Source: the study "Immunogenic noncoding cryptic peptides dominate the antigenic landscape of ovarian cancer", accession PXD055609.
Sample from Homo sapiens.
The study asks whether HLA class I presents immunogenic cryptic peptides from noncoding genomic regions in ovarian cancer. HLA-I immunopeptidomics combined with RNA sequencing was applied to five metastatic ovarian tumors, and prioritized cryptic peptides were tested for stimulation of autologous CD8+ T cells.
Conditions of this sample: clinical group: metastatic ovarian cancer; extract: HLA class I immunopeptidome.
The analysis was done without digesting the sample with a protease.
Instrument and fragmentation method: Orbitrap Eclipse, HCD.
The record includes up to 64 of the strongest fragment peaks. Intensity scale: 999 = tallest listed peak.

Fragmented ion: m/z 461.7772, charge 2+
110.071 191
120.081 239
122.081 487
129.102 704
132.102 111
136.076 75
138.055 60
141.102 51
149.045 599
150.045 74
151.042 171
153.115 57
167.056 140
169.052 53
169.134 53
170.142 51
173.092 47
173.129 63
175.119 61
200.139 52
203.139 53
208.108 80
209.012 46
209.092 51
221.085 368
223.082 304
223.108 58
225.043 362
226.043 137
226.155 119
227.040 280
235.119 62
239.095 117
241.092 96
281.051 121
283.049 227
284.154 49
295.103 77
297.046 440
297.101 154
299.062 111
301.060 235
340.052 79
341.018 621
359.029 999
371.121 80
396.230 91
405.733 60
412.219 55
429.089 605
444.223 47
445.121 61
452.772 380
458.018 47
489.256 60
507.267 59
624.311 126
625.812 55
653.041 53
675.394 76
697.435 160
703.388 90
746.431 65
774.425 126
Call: QPAARPVAI
Confidence: 85%
Mods: none
Explained intensity: 11%
Bond coverage: 3 of 8
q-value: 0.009
Neutral mass: 921.540 Da
Residues whose order the peaks leave open: Q1-P2, A3-V7
Fragment assignments:
132.10,y1
203.14,y2
208.11,b2-H2O
209.09,b2-NH3
396.23,b8(2+)
452.77,precursor-H2O(2+)
507.27,b5-NH3
697.44,y7
703.39,b7-NH3
774.43,b8-NH3